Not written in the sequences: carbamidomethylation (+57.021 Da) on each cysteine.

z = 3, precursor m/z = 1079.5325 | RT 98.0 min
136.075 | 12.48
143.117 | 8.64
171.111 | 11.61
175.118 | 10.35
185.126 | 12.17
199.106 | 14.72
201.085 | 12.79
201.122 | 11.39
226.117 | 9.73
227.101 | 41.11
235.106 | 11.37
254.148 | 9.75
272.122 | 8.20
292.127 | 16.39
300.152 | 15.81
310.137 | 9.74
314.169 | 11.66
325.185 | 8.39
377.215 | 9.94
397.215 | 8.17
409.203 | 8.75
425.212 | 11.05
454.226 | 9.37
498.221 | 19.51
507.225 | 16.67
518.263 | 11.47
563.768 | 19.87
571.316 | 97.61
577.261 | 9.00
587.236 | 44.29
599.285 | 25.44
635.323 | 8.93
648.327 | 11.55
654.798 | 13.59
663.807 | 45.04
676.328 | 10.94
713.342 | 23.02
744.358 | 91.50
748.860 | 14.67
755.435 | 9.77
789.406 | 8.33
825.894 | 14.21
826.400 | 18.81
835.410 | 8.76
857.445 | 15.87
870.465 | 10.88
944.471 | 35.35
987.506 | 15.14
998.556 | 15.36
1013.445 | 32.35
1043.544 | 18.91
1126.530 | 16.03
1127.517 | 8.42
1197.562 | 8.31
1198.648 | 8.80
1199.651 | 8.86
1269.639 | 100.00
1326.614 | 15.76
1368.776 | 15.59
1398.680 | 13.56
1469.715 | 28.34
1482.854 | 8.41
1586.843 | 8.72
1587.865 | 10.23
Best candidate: ERGEDPETVLAEVAATVAEPEVSLPEQSGAR (99%)
Theoretical neutral mass: 3235.5844 Da
Backbone bonds with an ion: 17 of 30
From protein: ATP-dependent RNA helicase (SCO4096, Q9RKJ0)
Protein positions: 497-527
Neutral mass: 3235.576 Da
Ion assignments: 143.117 int VA-CO, 171.111 int VA, 175.118 y1, 185.126 int LA, 199.106 int PE-CO, 201.085 int AE, 201.122 int TV, 227.101 int PE, 300.152 int AEV, 314.169 int LAE, 498.221 b9-H2O++, 507.225 b9++, 518.263 y5, 563.768 b10++, 587.236 b5, 599.285 b11++, 635.323 y12++, 654.798 b12-H2O++, 663.807 b12++, 713.342 b13++, 744.358 y7, 748.860 b14++, 825.894 b16-H2O++, 826.400 b16-NH3++, 835.410 y16++, 857.445 y8, 944.471 y9, 1013.445 b9, 1043.544 y10, 1126.530 b10, 1197.562 b11, 1269.639 y12, 1326.614 b12, 1398.680 y13, 1469.715 y14
Probably mixed in: YAGIGDVIVATVKDAIPGGNVK, 2+, precursor 1079.10. Ions: 235.106 b2, 292.127 b3, 571.316 y6, 577.261 b6, 676.328 b7, 755.435 y8, 789.406 b8, 870.465 y9, 998.556 y10, 1368.776 y14

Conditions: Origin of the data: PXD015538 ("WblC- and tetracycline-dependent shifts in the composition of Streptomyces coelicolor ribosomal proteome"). The sample is from Streptomyces coelicolor A3(2). The study tests whether the antibiotic-responsive transcription factor WblC (WhiB7) changes the protein composition of ribosomes during tetracycline stress in Streptomyces coelicolor. 70S ribosome fractions from untreated wild type, tetracycline-treated wild type and tetracycline-treated ΔwblC cells were compared by label-free quantitative proteomics. The sample: strain: A3(2); material: 70S ribosome fraction; genotype: wild type; treatment: untreated. The protease used was trypsin. The fragmentation method was HCD, and the measurements were made on Q Exactive.